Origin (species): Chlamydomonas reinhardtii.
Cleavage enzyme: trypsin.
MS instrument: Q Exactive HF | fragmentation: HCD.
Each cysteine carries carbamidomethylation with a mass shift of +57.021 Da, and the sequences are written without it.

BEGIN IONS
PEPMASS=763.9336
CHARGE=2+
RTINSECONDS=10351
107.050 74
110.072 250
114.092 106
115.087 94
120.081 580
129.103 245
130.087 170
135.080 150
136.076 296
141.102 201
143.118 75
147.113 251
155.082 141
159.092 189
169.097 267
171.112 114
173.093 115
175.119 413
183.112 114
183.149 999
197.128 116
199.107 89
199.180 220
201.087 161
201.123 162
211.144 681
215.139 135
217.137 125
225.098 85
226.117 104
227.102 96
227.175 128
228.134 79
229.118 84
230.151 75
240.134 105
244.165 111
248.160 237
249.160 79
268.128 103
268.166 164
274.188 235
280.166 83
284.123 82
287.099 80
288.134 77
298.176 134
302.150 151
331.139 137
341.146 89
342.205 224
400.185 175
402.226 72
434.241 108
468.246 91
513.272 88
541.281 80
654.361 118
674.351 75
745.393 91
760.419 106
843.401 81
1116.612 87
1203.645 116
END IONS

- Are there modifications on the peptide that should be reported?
  No, nothing to report.

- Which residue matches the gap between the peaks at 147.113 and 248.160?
  The interval measures 101.047 and matches threonine (T), residue mass 101.048.

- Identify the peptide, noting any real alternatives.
  * LPISGWLGDNLITK (high, 99%)

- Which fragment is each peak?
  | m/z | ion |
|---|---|
| 129.10 | y1-H2O |
| 130.09 | y1-NH3 |
| 147.11 | y1 |
| 159.09 | Imm-W |
| 183.15 | a2 |
| 211.14 | b2 |
| 230.15 | y2-H2O |
| 248.16 | y2 |
| 280.17 | int(PIS-H2O) |
| 287.10 | int(GDN) |
| 298.18 | int(PIS) |
| 331.14 | int(SGW) |
| 400.19 | int(LGDN) |
| 654.36 | b6 |
| 760.42 | y7 |
| 1116.61 | y10 |
| 1203.65 | y11 |

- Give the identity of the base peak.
  The signal at m/z 183.149 is annotated a2: the first 2 residues (LP), charge 1+, minus CO.

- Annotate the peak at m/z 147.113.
  mz=147.113; ion=y1; description=the last residue (K), charge 1+

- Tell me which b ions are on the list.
  b2 and b6.

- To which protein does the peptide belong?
  Elongation factor Tu, chloroplastic (CHLRE_12g498600v5, A0A2K3D3E1), residues 241 to 254 (shared; other genes: 2).